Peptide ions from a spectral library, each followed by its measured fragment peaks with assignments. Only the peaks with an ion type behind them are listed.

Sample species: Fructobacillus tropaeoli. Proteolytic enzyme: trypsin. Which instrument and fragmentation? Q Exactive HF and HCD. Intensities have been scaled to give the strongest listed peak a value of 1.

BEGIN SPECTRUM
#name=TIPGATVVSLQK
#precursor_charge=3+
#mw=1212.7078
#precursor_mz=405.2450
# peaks
70.066 <0.29> (imm. P)
72.081 <0.81> (imm. V)
74.061 <0.05> (y1(2+))
84.045 <0.06> (imm. Q-NH3)
84.081 <0.13> (imm. K-NH3)
86.097 <1.00> (imm. L/I)
101.071 <0.08> (imm. Q)
129.102 <0.23> (y1-H2O)
130.087 <0.04> (y1-NH3)
147.113 <0.05> (y1)
155.081 <0.05> (int. PG)
173.129 <0.03> (int. TV-CO)
187.144 <0.32> (a2)
201.124 <0.04> (int. TV)
215.139 <0.08> (b2)
226.119 <0.05> (int. PGA)
258.145 <0.03> (y2-NH3)
275.173 <0.02> (y2)
327.167 <0.02> (int. PGAT)
329.181 <0.05> (int. SLQ)
388.258 <0.02> (y3)
475.288 <0.05> (y4)
574.361 <0.03> (y5)
END SPECTRUM
Confidence: fairly confident, 95%

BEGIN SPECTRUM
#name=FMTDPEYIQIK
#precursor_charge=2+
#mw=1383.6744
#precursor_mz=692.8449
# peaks
70.066 <0.26> (imm. P)
74.061 <0.11> (imm. T)
84.045 <0.07> (imm. E-H2O)
84.081 <0.06> (imm. K-NH3)
86.097 <0.60> (imm. L/I)
101.071 <0.06> (imm. Q)
104.053 <0.15> (imm. M)
120.081 <0.76> (imm. F)
129.102 <0.10> (y1-H2O)
130.086 <0.05> (y1-NH3)
136.076 <0.40> (imm. Y)
147.112 <0.09> (y1)
199.106 <0.05> (int. PE-CO)
205.099 <0.04> (int. MT-CO)
217.081 <0.05> (int. TD)
227.102 <0.08> (int. PE)
233.096 <0.06> (int. MT)
242.150 <0.05> (int. IQ)
249.160 <0.22> (int. YI-CO)
251.121 <1.00> (a2)
260.197 <0.09> (y2)
277.155 <0.14> (int. YI)
279.116 <0.36> (b2)
293.113 <0.04> (int. EY)
330.110 <0.04> (int. MTD-H2O)
348.122 <0.04> (int. MTD)
370.243 <0.10> (y3-H2O)
371.229 <0.09> (y3-NH3)
388.255 <0.08> (y3)
390.165 <0.11> (int. PEY)
405.210 <0.05> (int. YIQ)
445.753 <0.04> (y7(2+))
501.341 <0.07> (y4)
503.248 <0.03> (int. PEYI)
631.311 <0.07> (int. PEYIQ)
664.399 <0.11> (y5)
890.497 <0.05> (y7)
END SPECTRUM
Confidence: confident, 99%